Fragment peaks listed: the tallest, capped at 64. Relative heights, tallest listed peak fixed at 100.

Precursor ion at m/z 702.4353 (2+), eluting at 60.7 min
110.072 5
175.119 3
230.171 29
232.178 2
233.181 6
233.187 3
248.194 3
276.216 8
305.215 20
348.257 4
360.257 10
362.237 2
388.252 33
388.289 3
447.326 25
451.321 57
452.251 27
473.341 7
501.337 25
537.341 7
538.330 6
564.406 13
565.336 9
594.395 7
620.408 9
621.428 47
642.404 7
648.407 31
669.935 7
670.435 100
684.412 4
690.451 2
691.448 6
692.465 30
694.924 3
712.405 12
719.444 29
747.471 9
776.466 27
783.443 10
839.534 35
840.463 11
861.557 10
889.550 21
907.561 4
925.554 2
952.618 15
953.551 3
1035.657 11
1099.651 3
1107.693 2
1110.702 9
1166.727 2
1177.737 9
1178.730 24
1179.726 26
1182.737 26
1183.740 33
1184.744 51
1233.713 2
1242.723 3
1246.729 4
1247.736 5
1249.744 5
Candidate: [TMTpro]-M[Oxidation]IFAGIK[TMTpro] (prob. 99%)
Modified residues: a TMTpro tag on the N-terminus, oxidation on M1 and a TMTpro tag on K7 | Calculated mass: 1402.8503 Da | Error: +4.1 ppm | Intensity explained: 56% | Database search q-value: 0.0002 | Measured neutral mass: 1402.856 Da | Residues the ladder does not order: none
Fragment matches:
110.072 5 ?
175.119 3 ?
230.171 29 ?
232.178 2 ?
233.181 6 ?
233.187 3 ?
248.194 3 ?
276.216 8 ?
305.215 20 tag ion
348.257 4 ?
360.257 10 ?
362.237 2 ?
388.252 33 ?
388.289 3 ?
447.326 25 ?
451.321 57 y1
452.251 27 b1
473.341 7 ?
501.337 25 b2-CH4SO
537.341 7 a2
538.330 6 ?
564.406 13 y2
565.336 9 b2
594.395 7 ?
620.408 9 ?
621.428 47 y3
642.404 7 ?
648.407 31 b3-CH4SO
669.935 7 ?
670.435 100 precursor-CH4SO++
684.412 4 a3
690.451 2 ?
691.448 6 ?
692.465 30 y4
694.924 3 ?
712.405 12 b3
719.444 29 b4-CH4SO
747.471 9 ?
776.466 27 b5-CH4SO
783.443 10 b4
839.534 35 y5
840.463 11 b5
861.557 10 ?
889.550 21 b6-CH4SO
907.561 4 ?
925.554 2 a6
952.618 15 y6
953.551 3 b6
1035.657 11 ?
1099.651 3 ?
1107.693 2 ?
1110.702 9 ?
1166.727 2 ?
1177.737 9 ?
1178.730 24 ?
1179.726 26 ?
1182.737 26 ?
1183.740 33 ?
1184.744 51 ?
1233.713 2 ?
1242.723 3 ?
1246.729 4 ?
1247.736 5 ?
1249.744 5 ?

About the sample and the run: Source species: Mus musculus. Sample details: material: heart tissue; fraction: 40. The protein sample was treated with trypsin for digestion. Which instrument and fragmentation? Q Exactive HF and HCD.